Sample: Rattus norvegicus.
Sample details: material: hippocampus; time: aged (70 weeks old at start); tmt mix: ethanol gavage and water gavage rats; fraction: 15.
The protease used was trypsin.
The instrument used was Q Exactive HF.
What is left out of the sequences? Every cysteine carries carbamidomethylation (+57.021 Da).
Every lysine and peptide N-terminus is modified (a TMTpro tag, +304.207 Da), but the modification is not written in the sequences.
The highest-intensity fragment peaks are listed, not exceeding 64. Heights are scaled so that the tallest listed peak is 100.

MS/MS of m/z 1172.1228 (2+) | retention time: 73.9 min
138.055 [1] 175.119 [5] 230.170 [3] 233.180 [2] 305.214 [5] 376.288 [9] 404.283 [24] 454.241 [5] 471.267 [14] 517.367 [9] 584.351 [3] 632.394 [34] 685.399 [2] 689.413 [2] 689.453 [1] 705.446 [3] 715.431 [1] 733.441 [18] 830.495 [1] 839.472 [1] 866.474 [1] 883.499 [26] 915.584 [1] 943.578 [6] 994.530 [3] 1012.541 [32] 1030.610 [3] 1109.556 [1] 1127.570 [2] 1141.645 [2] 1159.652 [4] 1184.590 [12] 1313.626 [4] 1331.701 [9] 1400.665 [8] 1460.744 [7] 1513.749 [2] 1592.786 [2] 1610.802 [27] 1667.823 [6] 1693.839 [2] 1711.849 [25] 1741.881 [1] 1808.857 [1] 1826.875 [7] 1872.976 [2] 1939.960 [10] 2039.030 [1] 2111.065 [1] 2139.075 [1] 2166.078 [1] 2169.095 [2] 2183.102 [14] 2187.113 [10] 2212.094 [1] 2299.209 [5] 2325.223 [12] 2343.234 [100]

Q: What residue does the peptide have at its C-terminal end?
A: R = arginine.

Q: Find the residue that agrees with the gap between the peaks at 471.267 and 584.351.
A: They sit 113.084 apart, and that matches leucine or isoleucine (L/I) (residue mass 113.084).

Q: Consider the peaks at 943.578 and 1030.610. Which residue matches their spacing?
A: gap=87.032; residue=serine (S); residue mass=87.032

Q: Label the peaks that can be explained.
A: y1+ at 175.119, intact tag at 305.214, a1+ at 376.288, b1+ at 404.283, y4-NH3+ at 454.241, y4+ at 471.267, b2+ at 517.367, y5+ at 584.351, b3+ at 632.394, y6+ at 685.399, a4+ at 705.446, b4-H2O+ at 715.431, b4+ at 733.441, b5+ at 830.495, y8-NH3+ at 866.474, y8+ at 883.499, a6+ at 915.584, b6+ at 943.578, y9-H2O+ at 994.530, y9+ at 1012.541, b7+ at 1030.610, y10-H2O+ at 1109.556, y10+ at 1127.570, b8-H2O+ at 1141.645, b8+ at 1159.652, y11+ at 1184.590, y12+ at 1313.626, b10+ at 1331.701, y13+ at 1400.665, b11+ at 1460.744, y14+ at 1513.749, y15-H2O+ at 1592.786, y15+ at 1610.802, y16-H2O+ at 1693.839, y16+ at 1711.849, b14-H2O+ at 1741.881, y17-H2O+ at 1808.857, y17+ at 1826.875, b15+ at 1872.976, y18+ at 1939.960, precursor+ at 2343.234

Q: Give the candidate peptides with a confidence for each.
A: VLDTPLSEGDEPTTLPAQR
Match probability: 0.99